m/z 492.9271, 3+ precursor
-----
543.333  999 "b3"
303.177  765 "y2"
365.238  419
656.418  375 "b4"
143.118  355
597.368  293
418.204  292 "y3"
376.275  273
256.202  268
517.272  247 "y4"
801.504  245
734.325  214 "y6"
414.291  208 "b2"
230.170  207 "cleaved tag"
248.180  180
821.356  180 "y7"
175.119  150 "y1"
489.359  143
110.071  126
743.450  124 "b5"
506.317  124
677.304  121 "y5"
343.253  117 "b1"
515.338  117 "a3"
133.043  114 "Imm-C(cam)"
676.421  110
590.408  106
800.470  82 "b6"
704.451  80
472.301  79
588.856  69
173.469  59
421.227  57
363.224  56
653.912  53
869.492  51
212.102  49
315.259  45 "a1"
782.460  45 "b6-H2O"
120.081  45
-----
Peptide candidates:
1) [TMT6plex]-IAELSGC[Carbamidomethyl]VN[Deamidated]QR (very high)
PTMs: a TMT 6/10/11-plex tag on the N-terminus, carbamidomethylation on C7 and deamidation on N9
Monoisotopic mass: 1475.7605 Da
Matched intensity: 58%
Bond coverage: 10 of 10
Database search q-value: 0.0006
From protein: Aminopeptidase-like protein (CTHT_0065300, G0SG74)
Protein positions: 439-449
Species: Chaetomium thermophilum

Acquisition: Sample species: Thermochaetoides thermophila. Sample details: strain: CGMCC 3.17990; material: mycelium; medium: CCM medium; time: 3 days growth; temperature: 30, 50 and 55 °C mixed in one TMT set; fraction: 15. Protease for the digest: trypsin. Spectra from Q Exactive Plus, fragmentation method HCD.